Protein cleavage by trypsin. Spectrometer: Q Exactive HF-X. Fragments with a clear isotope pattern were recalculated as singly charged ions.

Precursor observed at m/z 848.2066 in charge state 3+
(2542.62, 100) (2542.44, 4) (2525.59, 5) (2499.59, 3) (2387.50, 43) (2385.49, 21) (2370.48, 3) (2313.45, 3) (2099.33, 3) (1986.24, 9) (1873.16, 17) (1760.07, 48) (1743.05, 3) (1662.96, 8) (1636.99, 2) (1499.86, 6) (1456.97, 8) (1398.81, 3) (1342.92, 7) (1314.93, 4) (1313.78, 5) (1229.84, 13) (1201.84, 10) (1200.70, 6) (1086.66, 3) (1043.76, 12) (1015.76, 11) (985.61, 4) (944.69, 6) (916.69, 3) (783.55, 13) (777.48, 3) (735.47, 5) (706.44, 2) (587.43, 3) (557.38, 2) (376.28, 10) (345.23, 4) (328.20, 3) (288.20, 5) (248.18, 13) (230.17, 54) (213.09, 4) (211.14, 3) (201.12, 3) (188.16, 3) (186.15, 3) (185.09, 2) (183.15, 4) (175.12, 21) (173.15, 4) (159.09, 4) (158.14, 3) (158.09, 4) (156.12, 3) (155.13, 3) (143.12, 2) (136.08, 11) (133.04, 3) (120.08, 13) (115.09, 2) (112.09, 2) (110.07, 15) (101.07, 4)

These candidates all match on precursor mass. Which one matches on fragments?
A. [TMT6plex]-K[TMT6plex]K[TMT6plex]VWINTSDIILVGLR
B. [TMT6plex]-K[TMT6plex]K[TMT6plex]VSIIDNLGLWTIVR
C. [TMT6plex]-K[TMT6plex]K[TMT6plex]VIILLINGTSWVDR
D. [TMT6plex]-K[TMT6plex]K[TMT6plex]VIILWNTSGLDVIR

Candidate A, [TMT6plex]-K[TMT6plex]K[TMT6plex]VWINTSDIILVGLR.

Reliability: near certain
Marked peaks:
| m/z | ion |
|---|---|
| 112.09 | imm R-NH3 |
| 158.09 | y1-NH3+ |
| 159.09 | imm W |
| 175.12 | y1+ |
| 230.17 | intact tag |
| 288.20 | y2+ |
| 328.20 | y3-NH3+ |
| 345.23 | y3+ |
| 557.38 | y5+ |
| 587.43 | b1+ |
| 783.55 | y7+ |
| 916.69 | a2+ |
| 944.69 | b2+ |
| 985.61 | y9+ |
| 1015.76 | a3+ |
| 1043.76 | b3+ |
| 1086.66 | y10+ |
| 1200.70 | y11+ |
| 1201.84 | a4+ |
| 1229.84 | b4+ |
| 1313.78 | y12+ |
| 1314.93 | a5+ |
| 1342.92 | b5+ |
| 1456.97 | b6+ |
| 1499.86 | y13+ |
| 1743.05 | b9-NH3+ |
| 1760.07 | b9+ |
| 1873.16 | b10+ |
| 1986.24 | b11+ |
| 2099.33 | b12+ |
| 2542.62 | precursor+ |